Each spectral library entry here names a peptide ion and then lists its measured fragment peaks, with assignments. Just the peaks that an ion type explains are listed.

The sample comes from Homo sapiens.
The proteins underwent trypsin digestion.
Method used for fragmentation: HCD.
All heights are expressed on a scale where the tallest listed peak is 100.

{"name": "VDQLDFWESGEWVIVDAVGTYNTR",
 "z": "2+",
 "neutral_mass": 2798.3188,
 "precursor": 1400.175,
 "mz_values": [175.120,276.168,343.163,357.177,390.211,553.275,571.277,654.324,711.345,718.344,810.415,881.452,904.424,996.480,1033.476,1095.550,1120.493,1208.634,1306.567,1307.709,1391.167,1391.668,1591.706,1679.838,1704.785,1766.865,1803.869,1895.939,2088.999],
 "intensity_values": [3,3,7,6,15,19,3,9,100,12,18,20,12,42,15,48,6,47,9,17,8,16,12,9,10,12,11,9,8],
 "ion": ["y1","y2","b3","int. DQL","y3","y4","b5","y5","y6","b6","y7","y8","b7","y9","b8","y10","b9","y11","b11","y12","prec-18^2+","prec-17^2+","b13","y15","b14","y16","b15","y17","b18"]}
Estimated probability: 99%

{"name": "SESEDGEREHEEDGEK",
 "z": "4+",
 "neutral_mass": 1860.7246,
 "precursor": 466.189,
 "mz_values": [102.056,129.103,130.087,147.113,189.088,217.084,276.156,333.178,438.855,448.205,477.202,520.208,549.224,577.246,657.777,658.281,715.295],
 "intensity_values": [32,27,13,30,100,57,8,29,10,10,9,8,45,11,12,13,43],
 "ion": ["imm(E)","y1-18","y1-17","y1","a2","b2","y2","y3","y11^3+","y4","y12^3+","y13^3+","y14^3+","y5","y11^2+","y11^2+ iso1","y12^2+"]}
Estimated probability: 99%

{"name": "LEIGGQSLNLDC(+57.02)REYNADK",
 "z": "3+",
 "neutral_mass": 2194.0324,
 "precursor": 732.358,
 "mz_values": [102.056,129.103,130.087,136.076,147.114,215.140,243.135,262.141,699.310,755.847,799.373,854.885,891.907,911.921,920.425,968.445,976.965,1055.455],
 "intensity_values": [14,20,11,34,25,73,100,14,11,8,28,8,22,14,97,11,65,10],
 "ion": ["imm(E)","y1-18","y1-17","imm(Y)","y1","a2","b2","y2","y11^2+","y12^2+","y13^2+","y14-17^2+","y15^2+","y16-17^2+","y16^2+","y17-17^2+","y17^2+","y8"]}
Estimated probability: 99%

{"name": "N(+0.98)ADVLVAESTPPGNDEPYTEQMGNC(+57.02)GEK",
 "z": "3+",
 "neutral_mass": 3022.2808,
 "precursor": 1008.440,
 "mz_values": [147.113,187.073,213.160,233.129,261.125,302.100,328.188,333.177,373.174,384.153,401.168,481.206,486.258,493.208,514.254,607.248,610.248,613.322,664.276,684.366,698.288,707.296,795.308,813.405,882.419,906.338,923.382,963.377,983.457,1002.916,1003.411,1011.918,1052.405,1153.459,1413.574],
 "intensity_values": [7,3,8,8,7,19,6,5,8,5,20,18,7,9,25,6,29,28,31,10,8,35,14,17,5,7,11,7,6,4,20,100,8,15,20],
 "ion": ["y1","b2","int. VL","int. PY-28","int. PY","b3","int. DVL","y3","a4","int. PGND","b4","int. PPGND","a5","y4","b5","y5","int. PPGNDE","b6","y6","b7","y12-18^2+","y12^2+","y7","b8","b9-18","y8-17","y8","y17^2+","b10-18","y18-18^2+","y18-17^2+","y18^2+","y9","y10","y12"]}
Estimated probability: 99%

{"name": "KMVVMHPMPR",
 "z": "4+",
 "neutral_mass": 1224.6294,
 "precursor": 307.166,
 "mz_values": [110.072,175.120,255.145,260.144,272.173,341.203,342.184,359.212,368.177,500.267,637.325],
 "intensity_values": [27,14,15,6,17,13,3,12,4,100,4],
 "ion": ["imm(H)","y1","y2-17","b2","y2","b3-18","b3-17","b3","int. VMH","y4","y5"]}
Estimated probability: 99%